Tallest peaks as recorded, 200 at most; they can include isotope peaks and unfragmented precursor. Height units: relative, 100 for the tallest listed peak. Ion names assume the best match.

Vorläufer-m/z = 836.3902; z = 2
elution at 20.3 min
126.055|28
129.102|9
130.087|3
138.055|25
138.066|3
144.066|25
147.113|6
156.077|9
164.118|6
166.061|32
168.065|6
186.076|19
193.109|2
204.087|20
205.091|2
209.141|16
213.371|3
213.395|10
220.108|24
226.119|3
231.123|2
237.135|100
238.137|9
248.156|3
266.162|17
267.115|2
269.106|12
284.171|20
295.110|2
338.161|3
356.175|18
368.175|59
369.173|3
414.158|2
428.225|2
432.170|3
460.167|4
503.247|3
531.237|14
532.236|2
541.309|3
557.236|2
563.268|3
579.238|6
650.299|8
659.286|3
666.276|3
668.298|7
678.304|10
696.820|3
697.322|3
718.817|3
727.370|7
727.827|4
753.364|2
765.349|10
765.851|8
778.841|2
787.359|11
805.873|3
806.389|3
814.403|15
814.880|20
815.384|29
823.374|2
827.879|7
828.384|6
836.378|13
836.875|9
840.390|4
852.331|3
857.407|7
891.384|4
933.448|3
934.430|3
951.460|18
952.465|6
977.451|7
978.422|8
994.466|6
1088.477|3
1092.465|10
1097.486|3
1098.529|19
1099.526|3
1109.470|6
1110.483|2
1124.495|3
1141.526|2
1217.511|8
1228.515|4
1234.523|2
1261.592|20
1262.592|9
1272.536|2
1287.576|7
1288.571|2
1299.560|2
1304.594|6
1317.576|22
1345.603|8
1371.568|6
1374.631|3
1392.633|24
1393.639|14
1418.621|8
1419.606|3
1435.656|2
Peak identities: 147.11: y1 | 284.17: y2 | 857.41: y7 | 994.47: y8 | 1141.53: y9 | 1304.59: y10 | 1435.66: y11 | 237.14: b2 | 368.18: b3 | 531.24: b4 | 678.30: b5 | 1088.48: b9 | 1217.51: b10 | 129.10: y1-H2O | 130.09: y1-NH3 | 266.16: y2-H2O | 753.36: y6-NH3 | 840.39: y7-NH3 | 977.45: y8-NH3 | 1124.50: y9-NH3 | 1287.58: y10-NH3 | 1418.62: y11-NH3 | 1371.57: b11-NH3 | 209.14: a2 | 827.88: precursor-NH3++ | 432.17: internal HMY | 579.24: internal HMYF | 238.14: b2 M+1 | 532.24: b4 M+1 | 828.38: precursor-NH3++ M+1 | 1288.57: y10-NH3 M+1
Ranking:
1. VHMYFHSGEEK[Carbamyl]HK: 0.35
Observed mass: 1670.766 Da

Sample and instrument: Taxon: Dreissena polymorpha. Digestion: trypsin. Which instrument? Q Exactive HF.